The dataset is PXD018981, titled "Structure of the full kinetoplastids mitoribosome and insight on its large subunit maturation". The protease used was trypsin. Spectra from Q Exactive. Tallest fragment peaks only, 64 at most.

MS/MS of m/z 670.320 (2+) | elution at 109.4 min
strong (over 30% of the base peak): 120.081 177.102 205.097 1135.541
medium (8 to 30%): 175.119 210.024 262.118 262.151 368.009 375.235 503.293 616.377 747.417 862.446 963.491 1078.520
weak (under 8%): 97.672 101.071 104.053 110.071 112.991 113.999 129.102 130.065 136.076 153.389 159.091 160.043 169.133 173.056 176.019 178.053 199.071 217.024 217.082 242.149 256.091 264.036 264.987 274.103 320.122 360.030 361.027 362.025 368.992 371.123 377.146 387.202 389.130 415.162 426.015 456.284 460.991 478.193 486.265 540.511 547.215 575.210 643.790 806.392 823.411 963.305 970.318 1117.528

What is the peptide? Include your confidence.
* GFGDTDMLQISR, 99%

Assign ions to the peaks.
y1	175.119
y2	262.151
y3	375.235
y4	503.293
y5	616.377
y6	747.417
y7	862.446
y8	963.491
y9	1078.520
y10	1135.541
b2	205.097
b3	262.118
b4	377.146
b5	478.193
y4-NH3	486.265
y10-H2O	1117.528
b6-H2O	575.210
a2	177.102
internal-GD	173.056
internal-DT-H2O	199.071
internal-DT	217.082
internal-LQ	242.149
internal-GDT-H2O	256.091
internal-GDT	274.103
internal-FGD	320.122
internal-GDTD	389.130
immonium Q	101.071
immonium M	104.053
immonium F	120.081